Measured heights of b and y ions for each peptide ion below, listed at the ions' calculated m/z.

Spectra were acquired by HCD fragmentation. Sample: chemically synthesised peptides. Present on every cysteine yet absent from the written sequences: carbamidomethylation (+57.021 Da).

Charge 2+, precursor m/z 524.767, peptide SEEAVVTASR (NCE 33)
175.119 9 y1
217.082 73 b2
262.151 6 y2
267.156 1 y5^2
333.188 12 y3
346.124 32 b3
417.162 28 b4
434.236 48 y4
533.304 100 y5
632.373 60 y6
703.410 62 y7
832.452 63 y8

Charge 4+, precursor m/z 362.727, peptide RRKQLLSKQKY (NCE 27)
182.081 38 y1
310.176 22 y2
341.727 39 b5^2
398.269 31 b6^2
422.942 53 b10^3
441.785 55 b7^2
505.833 100 b8^2
569.862 31 b9^2
653.362 33 y5

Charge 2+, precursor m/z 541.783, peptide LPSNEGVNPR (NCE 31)
175.119 2 y1
211.144 9 b2
272.172 8 y2
298.176 3 b3
386.215 7 y3
412.219 2 b4
485.241 100 y9^2
671.347 8 y6
785.390 10 y7
811.394 1 b8
872.422 30 y8
969.475 8 y9

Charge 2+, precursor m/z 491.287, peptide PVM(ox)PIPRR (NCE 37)
175.119 100 y1
197.128 95 b2
319.708 27 y5^2
344.164 37 b3
393.226 25 y6^2
428.273 22 y3
442.760 12 y7^2
541.357 7 y4
638.410 80 y5
785.445 10 y6

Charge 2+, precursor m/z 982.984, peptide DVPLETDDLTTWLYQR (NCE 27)
175.119 5 y1
215.103 4 b2
303.178 10 y2
312.155 8 b3
425.239 3 b4
466.241 23 y3
554.282 4 b5
579.325 19 y4
655.330 2 b6
765.404 15 y5
770.357 1 b7
770.868 1 y12^2
827.410 1 y13^2
866.452 18 y6
875.936 100 y14^2
925.470 1 y15^2
967.500 23 y7
998.468 2 b9
1080.584 8 y8
1099.515 1 b10
1195.611 9 y9
1200.563 1 b11
1310.638 10 y10
1386.642 1 b12
1411.685 20 y11
1499.726 1 b13
1540.728 13 y12
1653.812 3 y13
1750.865 3 y14

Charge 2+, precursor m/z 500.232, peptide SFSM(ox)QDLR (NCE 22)
175.119 8 y1
235.108 56 b2
288.203 34 y2
322.140 8 b3
339.666 3 y5^2
383.182 80 y6^2
403.230 8 y3
456.716 19 y7^2
469.175 3 b4
531.289 19 y4
597.234 2 b5
678.324 13 y5
712.261 8 b6
765.356 100 y6
825.345 1 b7
912.424 1 y7

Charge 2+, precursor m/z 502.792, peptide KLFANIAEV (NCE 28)
118.086 76 y1
230.650 1 b4^2
242.186 4 b2
247.129 21 y2
287.671 3 b5^2
318.166 7 y3
344.213 12 b6^2
379.732 11 b7^2
389.255 8 b3
431.250 1 y4
444.253 1 b8^2
460.292 9 b4
545.293 1 y5
574.335 48 b5
687.419 100 b6
758.456 81 b7
887.499 70 b8

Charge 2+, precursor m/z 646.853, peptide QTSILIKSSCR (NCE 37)
175.119 17 y1
230.114 27 b2
317.146 10 b3
319.158 5 y5^2
335.150 4 y2
375.700 2 y6^2
422.182 11 y3
430.230 7 b4
432.242 6 y7^2
488.784 6 y8^2
509.214 54 y4
532.300 6 y9^2
543.314 2 b5
582.824 3 y10^2
637.309 100 y5
750.393 93 y6
863.477 92 y7
976.561 22 y8
1063.593 50 y9
1164.641 8 y10

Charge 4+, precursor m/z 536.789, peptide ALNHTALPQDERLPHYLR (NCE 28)
175.119 3 y1
185.128 2 b2
304.661 1 b6^2
343.193 1 y5^2
361.203 1 b7^2
361.873 2 y8^3
409.730 2 b8^2
436.230 1 b4
451.266 6 y3
475.253 59 y11^3
512.948 3 y12^3
531.272 6 b10^2
537.278 100 b5
542.307 12 y8^2
565.297 3 b15^3
570.309 2 y14^3
588.325 3 y4
599.820 17 y9^2
608.315 21 b6
615.995 3 y15^3
619.652 2 b16^3
654.010 6 y16^3
663.849 17 y10^2
712.376 60 y11^2
721.399 20 b7
730.386 4 b13^2
768.918 1 y12^2
804.436 1 y13^2
847.442 1 b15^2
854.960 2 y14^2